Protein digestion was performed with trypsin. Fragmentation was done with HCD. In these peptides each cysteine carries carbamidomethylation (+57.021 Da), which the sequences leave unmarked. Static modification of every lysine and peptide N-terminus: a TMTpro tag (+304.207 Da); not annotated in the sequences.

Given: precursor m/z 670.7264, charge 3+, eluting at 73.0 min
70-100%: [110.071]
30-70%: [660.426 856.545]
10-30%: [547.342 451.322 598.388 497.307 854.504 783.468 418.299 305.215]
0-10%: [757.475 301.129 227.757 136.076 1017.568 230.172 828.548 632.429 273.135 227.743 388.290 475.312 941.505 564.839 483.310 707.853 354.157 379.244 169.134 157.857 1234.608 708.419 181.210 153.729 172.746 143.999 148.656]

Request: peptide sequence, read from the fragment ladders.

Precursor neutral mass is 2009.157 Da (m/z 670.7264, charge state 3+).

y ladder, starting at 19.018 for water plus a proton, read from the C-terminus:
y1 451.322: +432.304 = K(+304.21)
y2 598.388: +147.066 = F
y4 783.468: +185.080 = a gap consistent with A + N, or G + Q
y5 854.504: +71.036 = A
y6 1017.568: +163.064 = Y
What is left from the last y ion to MH+: 992.60 = an unread stretch

b ladder, starting at 1.007 for a proton, read from the N-terminus:
b1 418.299: +417.292 = L/I with the terminal +304.21
b2 547.342: +129.043 = E
b3 660.426: +113.084 = L/I
b4 757.475: +97.049 = P
b5 856.545: +99.070 = V

Joining the ladders at b 856.545 and y 1017.568: 137.06 = H

So far the sequence reads LELPVHYA{185.080}FK, with masses in place of the unread parts. L = Leu or Ile.

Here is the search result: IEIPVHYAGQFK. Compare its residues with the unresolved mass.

GQ accounts for the 185.080 gap (calc. 185.080).
The whole peptide comes to 2009.160 Da, against 2009.157 measured.

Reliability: 0.99
Explained peaks:
imm(H) 110.071
imm(Y) 136.076
internal-HY-CO 273.135
internal-HY 301.129
cleaved tag 305.215
b1+ 418.299
y1+ 451.322
b6++ 497.307
b2+ 547.342
y2+ 598.388
a3+ 632.429
b3+ 660.426
b4+ 757.475
y4+ 783.468
a5+ 828.548
y5+ 854.504
b5+ 856.545
y6+ 1017.568